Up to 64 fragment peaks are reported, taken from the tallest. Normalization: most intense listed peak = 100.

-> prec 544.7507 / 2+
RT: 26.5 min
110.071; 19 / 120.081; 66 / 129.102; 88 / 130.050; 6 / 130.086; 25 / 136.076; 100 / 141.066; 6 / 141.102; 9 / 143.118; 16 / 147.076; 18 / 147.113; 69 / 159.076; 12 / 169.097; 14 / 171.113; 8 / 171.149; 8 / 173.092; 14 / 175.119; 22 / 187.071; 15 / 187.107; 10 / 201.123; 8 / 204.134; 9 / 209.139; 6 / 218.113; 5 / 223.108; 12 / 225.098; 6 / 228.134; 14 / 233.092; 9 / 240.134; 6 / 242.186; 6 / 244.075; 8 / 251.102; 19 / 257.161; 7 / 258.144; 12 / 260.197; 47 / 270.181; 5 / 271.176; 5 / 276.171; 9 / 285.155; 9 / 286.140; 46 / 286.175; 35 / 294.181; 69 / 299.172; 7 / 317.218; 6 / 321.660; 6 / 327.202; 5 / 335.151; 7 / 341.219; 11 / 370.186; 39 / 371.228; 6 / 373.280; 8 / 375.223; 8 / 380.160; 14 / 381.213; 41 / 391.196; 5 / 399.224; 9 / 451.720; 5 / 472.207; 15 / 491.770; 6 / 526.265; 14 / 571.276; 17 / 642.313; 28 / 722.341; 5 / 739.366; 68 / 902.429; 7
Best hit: GEYPAVHC(+57.02)R
P(correct): 99%
Mods: carbamidomethylation on C8; Elemental formula: C46H69N15O14S; Matched intensity: 34%; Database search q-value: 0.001; From protein: Solute carrier family 15 member 2 (SLC15A2, A0AAA9RUG7); Protein positions: 554-562; Protein's organism: Bos taurus; Measured neutral mass: 1087.487 Da; Order not fixed by the main ion series: G1-E2
Fragment annotation: imm. H at 110.071, imm. Y at 136.076, a2 at 159.076, y1 at 175.119, b2 at 187.071, y4++ at 286.140, y5++ at 321.660, y2 at 335.151, y6++ at 370.186, y7++ at 451.720, y3 at 472.207, y4 at 571.276, y5 at 642.313, y6-NH3 at 722.341, y6 at 739.366, y7 at 902.429

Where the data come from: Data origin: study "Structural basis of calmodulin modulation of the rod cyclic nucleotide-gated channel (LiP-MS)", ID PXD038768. Source species: Bos taurus. The sample: material: rod outer segment membranes. The peptides come from proteins digested with trypsin. Instrument and fragmentation method: Orbitrap Exploris 480, HCD.